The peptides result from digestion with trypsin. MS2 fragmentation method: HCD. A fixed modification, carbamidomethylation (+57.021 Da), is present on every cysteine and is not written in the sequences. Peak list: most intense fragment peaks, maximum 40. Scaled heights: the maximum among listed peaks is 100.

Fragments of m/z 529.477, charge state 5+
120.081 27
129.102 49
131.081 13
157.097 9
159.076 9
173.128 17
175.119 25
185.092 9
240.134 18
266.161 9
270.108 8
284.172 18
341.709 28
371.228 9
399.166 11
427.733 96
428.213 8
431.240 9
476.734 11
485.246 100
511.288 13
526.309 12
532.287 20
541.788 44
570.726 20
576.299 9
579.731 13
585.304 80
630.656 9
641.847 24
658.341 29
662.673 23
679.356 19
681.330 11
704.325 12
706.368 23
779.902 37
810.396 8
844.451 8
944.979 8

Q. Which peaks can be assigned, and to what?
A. 485.246 = y(8)++, 427.733 = y(7)++, 585.304 = y(10)++, 541.788 = y(9)++, 779.902 = y(13)++, 658.341 = b(6), 341.709 = y(5)++, 120.081 = imm(F), 175.119 = y(1), 641.847 = y(11)++, 662.673 = y(17)+++, 706.368 = y(12)++, 511.288 = b(5)-H2O, 131.081 = a(2), 526.309 = y(4), 704.325 = PSDKFE internal, 681.330 = b(12)++, 476.734 = y(8)-NH3++, 576.299 = y(10)-H2O++, 159.076 = b(2), 157.097 = PS-CO internal, 185.092 = PS internal, 371.228 = EKL internal, 270.108 = b(3)-H2O, 944.979 = y(16)++, 428.213 = PSDK internal

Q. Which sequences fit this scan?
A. GTEKLEPSDKFEISIDGDRHTLR
Probability correct: 0.99